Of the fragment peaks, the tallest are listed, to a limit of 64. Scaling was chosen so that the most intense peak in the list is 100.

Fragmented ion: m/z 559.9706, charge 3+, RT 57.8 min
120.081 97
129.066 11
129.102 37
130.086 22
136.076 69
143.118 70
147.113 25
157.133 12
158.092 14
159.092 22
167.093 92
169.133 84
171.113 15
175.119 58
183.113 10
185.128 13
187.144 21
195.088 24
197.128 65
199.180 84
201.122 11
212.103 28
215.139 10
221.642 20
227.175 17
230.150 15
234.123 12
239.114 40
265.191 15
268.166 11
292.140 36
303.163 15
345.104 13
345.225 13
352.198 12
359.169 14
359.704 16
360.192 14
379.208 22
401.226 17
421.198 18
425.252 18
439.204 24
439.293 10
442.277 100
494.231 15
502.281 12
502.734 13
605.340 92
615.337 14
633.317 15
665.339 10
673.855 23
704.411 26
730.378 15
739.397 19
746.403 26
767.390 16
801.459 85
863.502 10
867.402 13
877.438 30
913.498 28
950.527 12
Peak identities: 175.119 (y1); 345.225 (y3); 442.277 (y4); 221.642 (y4²⁺); 605.340 (y5); 704.411 (y6); 801.459 (y7); 439.204 (b3); 633.317 (b5); 746.403 (b6); 877.438 (b7); 158.092 (y1-NH3); 425.252 (y4-NH3); 421.198 (b3-H2O); 268.166 (int PVA); 360.192 (int PVY); 120.081 (imm. F); 136.076 (imm. Y)
Candidate sequences:
  (cam)-FPHPPLMPVYPVAR (doubtful)
  FPH(cam)PPLMPVYPVAR (doubtful)

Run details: Source organism: Escherichia coli. Protease for the digest: trypsin. The fragmentation method was HCD, and the measurements were made on Q Exactive.